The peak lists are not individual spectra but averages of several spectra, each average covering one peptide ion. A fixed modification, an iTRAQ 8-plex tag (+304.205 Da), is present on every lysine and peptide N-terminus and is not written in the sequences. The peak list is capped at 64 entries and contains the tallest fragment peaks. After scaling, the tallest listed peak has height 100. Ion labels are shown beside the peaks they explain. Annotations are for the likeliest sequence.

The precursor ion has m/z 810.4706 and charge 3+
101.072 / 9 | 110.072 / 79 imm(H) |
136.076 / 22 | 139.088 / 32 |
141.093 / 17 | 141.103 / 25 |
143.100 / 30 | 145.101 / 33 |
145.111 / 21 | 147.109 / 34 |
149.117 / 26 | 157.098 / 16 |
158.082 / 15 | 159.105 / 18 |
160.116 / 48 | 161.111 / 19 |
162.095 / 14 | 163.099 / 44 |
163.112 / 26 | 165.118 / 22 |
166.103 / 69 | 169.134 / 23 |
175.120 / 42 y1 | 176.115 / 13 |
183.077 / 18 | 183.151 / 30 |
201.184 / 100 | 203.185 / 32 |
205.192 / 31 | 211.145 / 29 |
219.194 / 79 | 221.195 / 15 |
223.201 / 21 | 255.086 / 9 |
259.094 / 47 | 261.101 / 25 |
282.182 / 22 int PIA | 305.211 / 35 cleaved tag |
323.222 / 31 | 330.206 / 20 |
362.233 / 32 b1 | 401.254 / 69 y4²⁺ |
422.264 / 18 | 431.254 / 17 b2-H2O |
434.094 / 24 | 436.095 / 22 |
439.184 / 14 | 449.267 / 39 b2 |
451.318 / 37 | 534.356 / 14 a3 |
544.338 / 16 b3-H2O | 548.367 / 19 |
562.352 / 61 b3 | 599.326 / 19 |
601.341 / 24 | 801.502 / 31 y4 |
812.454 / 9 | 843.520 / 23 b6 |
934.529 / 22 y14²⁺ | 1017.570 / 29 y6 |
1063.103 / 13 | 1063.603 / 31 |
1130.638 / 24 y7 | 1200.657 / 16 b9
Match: GSLPIALDEVITDGHKR
Match confidence: confident, 99%
Modified residues: only the fixed ones; Monoisotopic mass: 2428.3899 Da; Backbone bonds with an ion: 9 of 16; Taxon: Escherichia coli; Order not fixed by the main ion series: P4-A6, L7-E9, T12-D13, G14-K16

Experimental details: Sample origin: Escherichia coli. Acquired with HCD fragmentation.